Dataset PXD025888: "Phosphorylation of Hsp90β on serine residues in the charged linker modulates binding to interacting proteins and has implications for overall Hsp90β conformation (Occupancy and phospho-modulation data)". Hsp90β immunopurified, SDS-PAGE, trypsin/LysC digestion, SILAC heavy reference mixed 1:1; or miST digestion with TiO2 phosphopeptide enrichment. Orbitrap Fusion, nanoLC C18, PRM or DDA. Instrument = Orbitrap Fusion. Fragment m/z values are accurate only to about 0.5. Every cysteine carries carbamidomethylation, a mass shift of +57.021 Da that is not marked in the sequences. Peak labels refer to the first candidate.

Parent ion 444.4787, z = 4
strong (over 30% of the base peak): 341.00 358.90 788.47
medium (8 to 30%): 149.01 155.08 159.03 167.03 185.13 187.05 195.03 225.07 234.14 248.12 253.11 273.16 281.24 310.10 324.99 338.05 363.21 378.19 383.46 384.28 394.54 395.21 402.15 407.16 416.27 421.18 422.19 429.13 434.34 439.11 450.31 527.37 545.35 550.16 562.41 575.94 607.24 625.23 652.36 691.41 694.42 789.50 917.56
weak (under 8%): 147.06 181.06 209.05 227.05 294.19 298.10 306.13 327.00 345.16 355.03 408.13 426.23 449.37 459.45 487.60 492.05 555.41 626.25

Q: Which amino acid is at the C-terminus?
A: K, lysine.

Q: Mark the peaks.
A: 155.08 -> y1 +K[Label:13C(6)15N(2)]; 434.34 -> y3 +LR[Label:13C(6)15N(4)]; 562.41 -> y4 +Q; 691.41 -> y5 +E; 788.47 -> y6 +P; 917.56 -> y7 +E; 459.45 -> y7 2+; 527.37 -> y8 2+ +K[Label:13C(6)15N(2)]; 575.94 -> y9 2+ +P; 487.60 -> y12 3+ +GHD; 187.05 -> b2 +GE; 625.23 -> b6; 545.35 -> y4-NH3; 298.10 -> b3-H2O; 345.16 -> a4; 159.03 -> a2 or b3 2+; 607.24 -> b6-H2O or b11 2+; 626.25 -> b6 isotope; 789.50 -> y6 isotope

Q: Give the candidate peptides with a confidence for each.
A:
* GEEGHDPK[Label:13C(6)15N(2)]EPEQLR[Label:13C(6)15N(4)]K[Label:13C(6)15N(2)] (0.99)

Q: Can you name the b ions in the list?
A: b2 and b6.